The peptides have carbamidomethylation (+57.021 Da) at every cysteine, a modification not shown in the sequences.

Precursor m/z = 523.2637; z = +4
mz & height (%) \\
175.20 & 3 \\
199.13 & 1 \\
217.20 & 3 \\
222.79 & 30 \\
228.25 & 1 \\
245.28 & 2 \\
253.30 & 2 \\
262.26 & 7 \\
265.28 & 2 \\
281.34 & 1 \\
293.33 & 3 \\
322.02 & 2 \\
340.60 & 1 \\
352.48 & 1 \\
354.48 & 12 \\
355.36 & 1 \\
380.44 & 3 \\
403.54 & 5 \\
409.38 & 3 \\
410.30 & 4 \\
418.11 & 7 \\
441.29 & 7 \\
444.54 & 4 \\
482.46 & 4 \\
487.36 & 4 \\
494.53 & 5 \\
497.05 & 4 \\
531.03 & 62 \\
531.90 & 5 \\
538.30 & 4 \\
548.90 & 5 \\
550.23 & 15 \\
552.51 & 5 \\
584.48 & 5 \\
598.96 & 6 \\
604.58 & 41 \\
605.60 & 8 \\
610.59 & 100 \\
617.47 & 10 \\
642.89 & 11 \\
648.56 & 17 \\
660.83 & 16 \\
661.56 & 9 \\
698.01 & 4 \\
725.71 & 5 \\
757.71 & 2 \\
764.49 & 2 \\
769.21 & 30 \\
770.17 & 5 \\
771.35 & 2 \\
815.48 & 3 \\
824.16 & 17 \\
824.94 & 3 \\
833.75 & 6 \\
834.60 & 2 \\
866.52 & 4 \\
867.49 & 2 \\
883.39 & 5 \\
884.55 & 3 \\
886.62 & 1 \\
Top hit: FNYESELFPEFKDIRR, secure
Modifications: none | Molecular formula: C97H140N24O28 | Monoisotopic mass: 2089.0269 Da | Explained intensity: 66% | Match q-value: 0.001 | Order taken from the database: Y3-E4, S5-E6, P9-D13, I14-R15
Explained peaks: y1 = 175.20, y3 2+ = 222.79, b2 = 262.26, y8 3+ = 354.48, y8 2+ = 531.03, y13-H2O 3+ = 550.23, y9 2+ = 604.58, y14 3+ = 610.59, y15 3+ = 648.56, y10 2+ = 660.83, y12 2+ = 769.21, b13 2+ = 824.16, b7 = 883.39, b7 13C = 884.55

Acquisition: Sampled organism(s): Gallus gallus. SILAC labelling (Arg10, Lys8), chromosome scaffold isolation; LC-MS/MS on LTQ Orbitrap Velos with CID and ion trap MS2. Cleavage enzyme: trypsin. The mass spectrometer used for acquisition was LTQ Orbitrap Velos. Low-resolution MS/MS; allow 0.5 m/z on fragment masses.